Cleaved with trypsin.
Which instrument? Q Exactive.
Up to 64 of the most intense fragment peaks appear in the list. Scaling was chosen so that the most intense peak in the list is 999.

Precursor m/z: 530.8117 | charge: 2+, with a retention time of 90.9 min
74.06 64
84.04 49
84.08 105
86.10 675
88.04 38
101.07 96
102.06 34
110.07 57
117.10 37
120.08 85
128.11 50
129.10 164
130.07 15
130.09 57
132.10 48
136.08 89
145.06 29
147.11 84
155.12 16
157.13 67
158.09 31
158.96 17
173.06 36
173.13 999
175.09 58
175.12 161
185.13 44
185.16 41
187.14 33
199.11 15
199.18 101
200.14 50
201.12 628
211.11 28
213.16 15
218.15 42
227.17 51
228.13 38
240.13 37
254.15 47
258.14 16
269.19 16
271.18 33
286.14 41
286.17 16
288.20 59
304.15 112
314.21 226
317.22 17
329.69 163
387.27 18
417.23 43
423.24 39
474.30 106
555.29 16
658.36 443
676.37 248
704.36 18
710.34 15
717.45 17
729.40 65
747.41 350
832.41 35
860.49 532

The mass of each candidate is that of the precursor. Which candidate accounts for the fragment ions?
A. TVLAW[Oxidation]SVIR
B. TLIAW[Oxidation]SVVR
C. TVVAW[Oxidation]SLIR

Choose A, TVLAW[Oxidation]SVIR. The b and y ion matches total 9 for A, 1 for B and 4 for C.

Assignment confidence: strong
Marked peaks:
a(1)+: 74.06
Imm-L/I: 86.10
internal-LA-CO: 157.13
y(1)-NH3+: 158.09
a(2)+: 173.13
y(1)+: 175.12
internal-LA: 185.13
internal-VL-CO: 185.16
b(2)+: 201.12
internal-VL: 213.16
y(2)-NH3+: 271.18
y(2)+: 288.20
b(3)+: 314.21
y(5)-H2O++: 329.69
y(3)+: 387.27
y(4)+: 474.30
y(5)-H2O+: 658.36
y(5)+: 676.37
y(6)-H2O+: 729.40
y(6)+: 747.41
y(7)+: 860.49